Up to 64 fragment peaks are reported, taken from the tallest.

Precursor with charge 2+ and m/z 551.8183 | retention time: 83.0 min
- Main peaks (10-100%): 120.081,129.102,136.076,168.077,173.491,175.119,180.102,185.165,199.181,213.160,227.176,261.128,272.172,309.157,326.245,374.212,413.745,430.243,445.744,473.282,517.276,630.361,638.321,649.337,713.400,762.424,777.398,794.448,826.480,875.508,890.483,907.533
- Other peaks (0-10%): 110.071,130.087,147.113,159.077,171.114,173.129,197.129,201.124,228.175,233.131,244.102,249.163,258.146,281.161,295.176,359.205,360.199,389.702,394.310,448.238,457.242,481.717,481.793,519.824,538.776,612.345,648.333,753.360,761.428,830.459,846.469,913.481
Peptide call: VLLM(+15.99)LSASPR (90%) / VLIM(+15.99)LSASPR (10%)
Leucine and isoleucine cannot be told apart here.
PTMs: oxidation on M4
Elemental formula: C48H87N13O14S
Monoisotopic mass: 1101.6216 Da
Precursor error: +0.4 ppm
Share of listed intensity explained: 59%
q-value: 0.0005
Neutral mass: 1101.622 Da
Termini: one end was not made by the enzyme
Peak labels under the best match: 175.119 is y1 | 272.172 is y2 | 359.205 is y3 | 430.243 is y4 | 517.276 is y5 | 630.361 is y6 | 777.398 is y7 | 890.483 is y8 | 445.744 is y8²⁺ | 213.160 is b2 | 326.245 is b3 | 473.282 is b4 | 612.345 is y6-H2O | 713.400 is y7-CH4SO | 826.480 is y8-CH4SO | 413.745 is y8-CH4SO²⁺ | 185.165 is a2 | 519.824 is prec-CH4SO²⁺ | 159.077 is internal SA | 173.129 is internal LS-CO | 199.181 is internal LL-CO | 201.124 is internal LS | 227.176 is internal LL | 233.131 is internal LM(+15.99)-CO | 261.128 is internal LM(+15.99) | 374.212 is internal LLM(+15.99)

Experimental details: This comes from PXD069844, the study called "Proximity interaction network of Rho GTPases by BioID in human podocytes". This sample is of Homo sapiens origin. BioID proximity labelling in immortalized human podocytes with BirA-tagged RhoA, Rac1 and Cdc42 baits. Baits cover wild-type, nucleotide-free and constitutively active forms to map interactors of each nucleotide state. Sample details: material: immortalized podocytes, streptavidin pulldown; treatment: BioID bait Rac1; genotype: nucleotide-free mutant. Digestion enzyme: trypsin. The peptides were measured on Orbitrap Fusion.